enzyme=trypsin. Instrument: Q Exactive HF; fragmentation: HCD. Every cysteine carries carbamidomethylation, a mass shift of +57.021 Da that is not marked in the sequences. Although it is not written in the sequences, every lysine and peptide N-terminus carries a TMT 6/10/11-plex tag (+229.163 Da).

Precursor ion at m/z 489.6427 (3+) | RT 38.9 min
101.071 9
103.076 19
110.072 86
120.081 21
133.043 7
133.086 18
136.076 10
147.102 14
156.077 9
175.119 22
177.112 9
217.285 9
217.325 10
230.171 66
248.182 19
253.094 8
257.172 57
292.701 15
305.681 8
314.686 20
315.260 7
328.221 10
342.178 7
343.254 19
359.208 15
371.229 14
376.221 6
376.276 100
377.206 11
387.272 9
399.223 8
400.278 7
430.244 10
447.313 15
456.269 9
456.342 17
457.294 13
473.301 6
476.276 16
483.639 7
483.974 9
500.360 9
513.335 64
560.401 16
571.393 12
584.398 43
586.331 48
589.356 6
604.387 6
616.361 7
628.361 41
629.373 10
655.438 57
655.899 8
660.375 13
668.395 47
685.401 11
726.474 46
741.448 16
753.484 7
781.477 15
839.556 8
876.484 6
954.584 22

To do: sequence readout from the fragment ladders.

For the precursor at m/z 489.6427 in charge state 3+, the neutral mass is 1465.906 Da.

We read the y series from the C-terminus, starting from water plus a proton (19.018):
y1 376.276: +357.258 = K(+229.16)
y2 513.335: +137.059 = H
y3 628.361: +115.026 = D
y4 741.448: +113.087 = L/I
Whole peptide (MH+) minus the last y ion: 725.47 = a gap of unknown composition

b series, read from the N-terminus, beginning at a proton (1.007):
b1 343.254: +342.247 = L/I with the terminal +229.16
b2 456.342: +113.088 = L/I
b3 584.398: +128.056 = Q
b4 655.438: +71.040 = A
b5 726.474: +71.036 = A
b6 839.556: +113.082 = L/I
b7 954.584: +115.028 = D
Remaining mass between the last b ion and MH+ - H2O: 494.32 = a mass that would fit H + K(+229.16)

The spectrum is assigned to ILQAALDHK, calculated mass 1465.902 Da. Caveat: nothing in these steps tells L from I.

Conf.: 99%
Peak identities:
376.276,y1
513.335,y2
257.172,y2^2
628.361,y3
314.686,y3^2
741.448,y4
371.229,y4^2
343.254,b1
456.342,b2
584.398,b3
655.438,b4
726.474,b5
839.556,b6
954.584,b7
305.681,y3-H2O^2
315.260,a1
483.639,parent-H2O^3
253.094,internal-DH
101.071,Imm-Q
110.072,Imm-H
230.171,cleaved tag
483.974,parent-H2O^3 13C
Probably co-isolated: GLGPNLVGVAPSR (3+), giving y1 175.119, b2 400.278, y4 430.244, y6 586.331, b5 668.395, y7 685.401, b6 781.477